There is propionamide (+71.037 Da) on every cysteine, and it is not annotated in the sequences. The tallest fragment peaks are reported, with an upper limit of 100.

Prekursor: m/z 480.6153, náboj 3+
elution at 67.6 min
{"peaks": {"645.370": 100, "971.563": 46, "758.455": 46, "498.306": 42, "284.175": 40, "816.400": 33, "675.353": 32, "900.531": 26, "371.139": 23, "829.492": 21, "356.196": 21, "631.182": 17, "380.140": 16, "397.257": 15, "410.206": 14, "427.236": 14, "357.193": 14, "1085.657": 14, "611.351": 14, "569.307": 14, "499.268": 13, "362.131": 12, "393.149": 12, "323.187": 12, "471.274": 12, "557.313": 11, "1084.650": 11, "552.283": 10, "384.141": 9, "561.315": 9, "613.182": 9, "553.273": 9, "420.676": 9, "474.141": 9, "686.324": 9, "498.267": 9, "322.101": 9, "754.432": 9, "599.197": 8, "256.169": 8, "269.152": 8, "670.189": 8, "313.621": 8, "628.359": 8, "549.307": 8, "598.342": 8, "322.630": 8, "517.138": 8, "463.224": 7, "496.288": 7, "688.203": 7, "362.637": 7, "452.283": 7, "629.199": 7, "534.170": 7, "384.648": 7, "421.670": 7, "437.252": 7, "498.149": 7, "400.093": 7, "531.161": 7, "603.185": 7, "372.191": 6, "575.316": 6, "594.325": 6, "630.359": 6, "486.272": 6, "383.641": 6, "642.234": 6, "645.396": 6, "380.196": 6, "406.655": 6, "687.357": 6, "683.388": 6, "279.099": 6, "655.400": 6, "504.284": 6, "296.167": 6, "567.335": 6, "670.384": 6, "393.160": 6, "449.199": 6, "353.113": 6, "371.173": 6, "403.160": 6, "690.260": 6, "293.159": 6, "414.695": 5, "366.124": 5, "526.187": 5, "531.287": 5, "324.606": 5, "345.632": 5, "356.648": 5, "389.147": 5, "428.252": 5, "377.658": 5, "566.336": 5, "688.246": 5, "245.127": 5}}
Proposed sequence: INQIAAALFTIHK, very high, 99%
Modified residues: none
Formula: C67H110N18O17
Mass error: -3.9 ppm
Backbone bonds with an ion: 9 of 12
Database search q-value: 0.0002
From protein: Nck-associated protein 1 (NCKAP1, Q9Y2A7)
Protein positions: 1036-1048
Protein's organism: Homo sapiens
Specificity: one end was not made by the enzyme
Ion assignments: 645.37 -> y5; 971.56 -> y9; 758.46 -> y6; 498.31 -> y4; 284.18 -> y2; 900.53 -> y8; 829.49 -> y7; 356.20 -> b3; 397.26 -> y3; 1085.66 -> y10 M+1; 611.35 -> b6; 499.27 -> internal-FTIH; 323.19 -> y5^2; 1084.65 -> y10; 598.34 -> y11-NH3^2; 594.33 -> b6-NH3

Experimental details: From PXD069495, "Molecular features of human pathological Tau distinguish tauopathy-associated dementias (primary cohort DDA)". The material is from Homo sapiens. The sample: material: cerebral cortex; clinical group: chronic traumatic encephalopathy; extract: sarkosyl-insoluble fraction. Enzyme: trypsin. Recorded on timsTOF Pro.